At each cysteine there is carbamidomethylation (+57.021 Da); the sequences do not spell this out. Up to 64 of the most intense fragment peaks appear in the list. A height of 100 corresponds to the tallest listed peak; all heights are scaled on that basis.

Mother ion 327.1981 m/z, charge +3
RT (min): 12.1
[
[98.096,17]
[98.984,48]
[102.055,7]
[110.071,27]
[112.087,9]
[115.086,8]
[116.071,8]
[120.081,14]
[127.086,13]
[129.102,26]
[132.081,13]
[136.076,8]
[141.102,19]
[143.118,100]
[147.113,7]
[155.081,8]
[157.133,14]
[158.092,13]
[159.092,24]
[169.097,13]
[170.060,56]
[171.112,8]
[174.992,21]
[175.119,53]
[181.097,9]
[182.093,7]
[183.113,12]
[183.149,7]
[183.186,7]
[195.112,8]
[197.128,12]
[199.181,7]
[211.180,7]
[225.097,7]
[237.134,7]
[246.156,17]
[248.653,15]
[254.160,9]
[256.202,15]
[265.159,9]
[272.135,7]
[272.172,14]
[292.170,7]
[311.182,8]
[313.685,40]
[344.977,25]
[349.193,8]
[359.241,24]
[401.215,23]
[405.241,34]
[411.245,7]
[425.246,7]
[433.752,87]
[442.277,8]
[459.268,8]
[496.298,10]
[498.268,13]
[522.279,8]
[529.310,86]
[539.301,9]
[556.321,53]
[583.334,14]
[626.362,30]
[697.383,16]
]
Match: LGPRPGGLGR
Est. probability: 98%
Modifications: none | Molecular formula: C42H74N16O11 | Theoretical neutral mass: 978.5723 Da | Share of listed intensity explained: 30% | From protein: Ankyrin repeat and LEM domain-containing protein 2 (ANKLE2, Q86XL3) | Residues: 35-44 | Protein's organism: Homo sapiens | Neutral mass: 978.572 Da
Fragment assignments: a2 (143.118); y9 2+ (433.752); y1 (175.119); y6 (556.321); y8 2+ (405.241); y1-NH3 (158.092); imm(R-NH3) (112.087); b2 (171.112); internal GPR (311.182); y5 (459.268)

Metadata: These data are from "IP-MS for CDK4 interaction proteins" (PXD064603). Species: Homo sapiens. Digestion enzyme: trypsin. The mass spectrometer used was Orbitrap Fusion Lumos, with HCD as the fragmentation method.